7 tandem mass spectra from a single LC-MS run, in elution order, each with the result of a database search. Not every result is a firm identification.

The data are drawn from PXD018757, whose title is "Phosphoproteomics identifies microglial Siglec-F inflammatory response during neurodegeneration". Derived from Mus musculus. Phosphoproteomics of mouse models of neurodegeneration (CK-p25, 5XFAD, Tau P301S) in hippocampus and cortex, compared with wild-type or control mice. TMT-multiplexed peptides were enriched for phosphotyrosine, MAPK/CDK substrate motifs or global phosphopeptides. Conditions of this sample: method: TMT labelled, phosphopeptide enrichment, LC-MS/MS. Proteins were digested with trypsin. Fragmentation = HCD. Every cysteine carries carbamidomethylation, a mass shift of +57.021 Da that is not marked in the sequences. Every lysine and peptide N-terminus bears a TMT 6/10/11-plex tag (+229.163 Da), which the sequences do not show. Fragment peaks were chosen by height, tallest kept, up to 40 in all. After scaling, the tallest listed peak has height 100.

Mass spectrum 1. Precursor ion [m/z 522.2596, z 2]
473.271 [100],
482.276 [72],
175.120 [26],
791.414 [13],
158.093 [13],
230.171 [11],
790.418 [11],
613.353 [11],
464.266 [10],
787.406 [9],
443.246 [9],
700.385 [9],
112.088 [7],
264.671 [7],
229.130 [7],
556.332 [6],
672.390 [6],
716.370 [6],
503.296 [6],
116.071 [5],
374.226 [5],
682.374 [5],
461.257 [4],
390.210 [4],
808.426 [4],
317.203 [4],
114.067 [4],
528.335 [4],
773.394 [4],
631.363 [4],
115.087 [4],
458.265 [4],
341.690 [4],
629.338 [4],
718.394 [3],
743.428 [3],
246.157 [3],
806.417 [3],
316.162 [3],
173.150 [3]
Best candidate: SGS[Phospho]LGSAR, probability 99%
PTMs: phosphorylation on S3
Calculated monoisotopic mass: 1042.5011 Da
Bond coverage: 6 of 7
Peak labels: {"112.088": "immonium R-17", "158.093": "y1-17", "175.120": "y1", "229.130": "y2-17", "230.171": "cleaved tag", "246.157": "y2", "316.162": "y3-17", "317.203": "b1", "374.226": "b2", "390.210": "y4", "443.246": "b3-98", "473.271": "parent-98^2+", "503.296": "y5", "556.332": "b4-98", "613.353": "b5-98", "629.338": "y7-98", "700.385": "b6-98"}

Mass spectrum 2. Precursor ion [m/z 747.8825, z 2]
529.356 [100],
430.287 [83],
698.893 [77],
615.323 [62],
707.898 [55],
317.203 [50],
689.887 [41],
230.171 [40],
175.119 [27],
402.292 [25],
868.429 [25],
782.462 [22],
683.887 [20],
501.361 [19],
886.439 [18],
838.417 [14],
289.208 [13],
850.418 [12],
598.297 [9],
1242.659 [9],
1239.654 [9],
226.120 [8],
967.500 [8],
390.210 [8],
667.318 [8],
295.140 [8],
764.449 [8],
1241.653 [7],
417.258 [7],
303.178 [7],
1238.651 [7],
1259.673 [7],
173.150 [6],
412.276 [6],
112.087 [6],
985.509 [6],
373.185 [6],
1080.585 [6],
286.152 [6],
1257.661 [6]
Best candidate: SIVPSS[Phospho]PQSQR, probability 80% / SIVPS[Phospho]SPQSQR, probability 15%
Positional isomers that this scan does not fully resolve.
Peak labels (first sequence): {"112.087": "immonium R-17", "175.119": "y1", "226.120": "int. PQ", "230.171": "cleaved tag", "286.152": "y2-17", "289.208": "a1", "303.178": "y2", "317.203": "b1", "373.185": "y3-17", "390.210": "y3", "402.292": "a2", "412.276": "b2-18", "430.287": "b2", "501.361": "a3", "529.356": "b3", "598.297": "y5-17", "615.323": "y5", "698.893": "parent-98^2+", "782.462": "b6-98", "868.429": "y8-98", "967.500": "y9-98", "1080.585": "y10-98"}

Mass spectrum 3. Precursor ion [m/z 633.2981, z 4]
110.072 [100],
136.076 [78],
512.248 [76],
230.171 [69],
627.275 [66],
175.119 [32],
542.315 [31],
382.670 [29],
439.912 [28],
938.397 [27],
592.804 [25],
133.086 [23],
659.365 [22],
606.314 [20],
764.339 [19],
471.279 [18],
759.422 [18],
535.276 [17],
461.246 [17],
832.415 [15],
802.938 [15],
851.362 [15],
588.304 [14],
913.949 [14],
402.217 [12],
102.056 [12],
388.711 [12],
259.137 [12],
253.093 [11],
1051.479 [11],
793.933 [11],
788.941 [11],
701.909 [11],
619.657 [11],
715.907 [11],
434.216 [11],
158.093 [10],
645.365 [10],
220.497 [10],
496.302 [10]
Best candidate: M[Oxidation]ASAYS[Phospho]GEKLSSHDYSSR, probability 98%
PTMs: oxidation on M1 and phosphorylation on S6
Calculated monoisotopic mass: 2529.1613 Da
Bond coverage: 9 of 17
Peak labels: {"102.056": "immonium E", "110.072": "immonium H", "136.076": "immonium Y", "158.093": "y1-17", "175.119": "y1", "230.171": "cleaved tag", "253.093": "int. HD", "382.670": "y6^2+", "471.279": "b3-64", "512.248": "y4", "535.276": "b3", "542.315": "b4-64", "588.304": "b4-18", "606.314": "b4", "627.275": "y5", "764.339": "y6", "832.415": "y13-98^2+", "851.362": "y7", "913.949": "y14-98^2+", "938.397": "y8", "1051.479": "y9"}

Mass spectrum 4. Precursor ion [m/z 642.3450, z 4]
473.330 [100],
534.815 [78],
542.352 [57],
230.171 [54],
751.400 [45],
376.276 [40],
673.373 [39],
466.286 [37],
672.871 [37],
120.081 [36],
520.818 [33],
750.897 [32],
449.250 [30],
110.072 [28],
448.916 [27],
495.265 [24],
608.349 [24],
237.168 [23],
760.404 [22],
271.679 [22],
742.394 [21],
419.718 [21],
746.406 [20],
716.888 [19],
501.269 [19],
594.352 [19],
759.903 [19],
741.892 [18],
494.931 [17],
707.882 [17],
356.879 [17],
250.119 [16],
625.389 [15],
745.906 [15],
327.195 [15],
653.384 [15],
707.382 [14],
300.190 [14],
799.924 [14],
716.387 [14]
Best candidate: TEKNHFESSPLPTS[Phospho]PK, probability 98%
PTMs: phosphorylation on S14
Calculated monoisotopic mass: 2565.3449 Da
Bond coverage: 9 of 15
Peak labels: {"110.072": "immonium H", "120.081": "immonium F", "230.171": "cleaved tag", "237.168": "y2^2+", "271.679": "y3-98^2+", "356.879": "b5^3+", "376.276": "y1", "419.718": "y5^2+", "448.916": "b7^3+", "449.250": "b7^3+ isotope", "466.286": "b4^2+", "473.330": "y2", "534.815": "b5^2+", "542.352": "y3-98", "608.349": "b6^2+", "672.871": "b7^2+", "673.373": "b7^2+ isotope", "707.382": "b8-18^2+", "707.882": "b8-18^2+ isotope", "716.387": "b8^2+", "716.888": "b8^2+ isotope", "750.897": "b9-18^2+", "751.400": "b9-18^2+ isotope", "759.903": "b9^2+", "760.404": "b9^2+ isotope", "799.924": "b10-17^2+"}

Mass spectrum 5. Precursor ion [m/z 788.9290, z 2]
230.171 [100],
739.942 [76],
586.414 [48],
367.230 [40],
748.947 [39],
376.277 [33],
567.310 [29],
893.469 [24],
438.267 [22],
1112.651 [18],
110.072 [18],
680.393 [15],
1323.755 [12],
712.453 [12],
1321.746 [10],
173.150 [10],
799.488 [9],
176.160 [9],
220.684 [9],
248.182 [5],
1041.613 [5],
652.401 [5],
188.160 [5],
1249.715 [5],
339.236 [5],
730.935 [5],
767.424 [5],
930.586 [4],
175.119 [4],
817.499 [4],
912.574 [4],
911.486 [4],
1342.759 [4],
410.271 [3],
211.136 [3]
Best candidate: HAELSGS[Phospho]PLK, probability 99%
PTMs: phosphorylation on S7
Calculated monoisotopic mass: 1575.8428 Da
Bond coverage: 7 of 9
Peak labels: {"110.072": "immonium H", "230.171": "cleaved tag", "339.236": "a1", "367.230": "b1", "376.277": "y1", "410.271": "a2", "438.267": "b2", "567.310": "b3", "586.414": "y3", "652.401": "a4", "680.393": "b4", "712.453": "y5-98", "739.942": "parent-98^2+", "767.424": "b5", "799.488": "y6-98", "893.469": "b7-98", "912.574": "y7-98", "1041.613": "y8-98", "1112.651": "y9-98"}

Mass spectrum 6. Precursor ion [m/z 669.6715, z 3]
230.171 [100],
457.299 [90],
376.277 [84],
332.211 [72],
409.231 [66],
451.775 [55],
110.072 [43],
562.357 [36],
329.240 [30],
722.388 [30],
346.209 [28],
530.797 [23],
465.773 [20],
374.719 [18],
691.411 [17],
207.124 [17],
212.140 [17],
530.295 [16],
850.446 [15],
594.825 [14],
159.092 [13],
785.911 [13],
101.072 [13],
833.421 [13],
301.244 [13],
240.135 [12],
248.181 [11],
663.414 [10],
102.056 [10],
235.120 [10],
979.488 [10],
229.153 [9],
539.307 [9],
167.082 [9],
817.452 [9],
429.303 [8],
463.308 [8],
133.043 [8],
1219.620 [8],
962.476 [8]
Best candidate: VQPHGS[Phospho]LEQCWK, probability 99%
PTMs: phosphorylation on S6
Calculated monoisotopic mass: 2005.9851 Da
Bond coverage: 9 of 11
Peak labels: {"101.072": "immonium Q", "102.056": "immonium E", "110.072": "immonium H", "133.043": "immonium C(cam)", "159.092": "immonium W", "207.124": "int. PH-28", "230.171": "cleaved tag", "235.120": "int. PH", "301.244": "a1", "329.240": "b1", "346.209": "b4^2+", "374.719": "b5^2+", "376.277": "y1", "409.231": "b6-98^2+", "429.303": "a2", "457.299": "b2", "465.773": "b7-98^2+", "530.295": "b8-98^2+", "562.357": "y2", "663.414": "a4", "691.411": "b4", "722.388": "y3", "817.452": "b6-98", "833.421": "y4-17", "850.446": "y4", "979.488": "y5"}

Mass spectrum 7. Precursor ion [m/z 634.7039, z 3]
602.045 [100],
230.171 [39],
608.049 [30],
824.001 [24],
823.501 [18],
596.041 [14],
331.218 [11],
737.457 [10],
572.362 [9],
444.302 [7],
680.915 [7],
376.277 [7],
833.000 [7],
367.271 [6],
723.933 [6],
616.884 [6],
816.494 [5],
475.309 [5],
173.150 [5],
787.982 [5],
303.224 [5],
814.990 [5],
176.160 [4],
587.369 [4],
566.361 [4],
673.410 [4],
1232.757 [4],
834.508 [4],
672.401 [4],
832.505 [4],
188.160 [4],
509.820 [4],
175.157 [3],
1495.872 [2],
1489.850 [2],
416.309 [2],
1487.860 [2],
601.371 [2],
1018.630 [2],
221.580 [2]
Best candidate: TLQTLS[Phospho]SEKK, probability 90% / TLQTLSS[Phospho]EKK, probability 5%
Positional isomers that this scan does not fully resolve.
PTMs: phosphorylation on S6
Calculated monoisotopic mass: 1901.0843 Da
Bond coverage: 7 of 9
Peak labels (first sequence): {"230.171": "cleaved tag", "303.224": "a1", "331.218": "b1", "367.271": "y2^2+", "376.277": "y1", "416.309": "a2", "444.302": "b2", "475.309": "y4^2+", "509.820": "y5-98^2+", "566.361": "y6-98^2+", "572.362": "b3", "602.045": "parent-98^3+", "616.884": "y7-98^2+", "673.410": "b4", "680.915": "y8-98^2+", "737.457": "y9-98^2+", "1018.630": "y5-98", "1232.757": "y7-98"}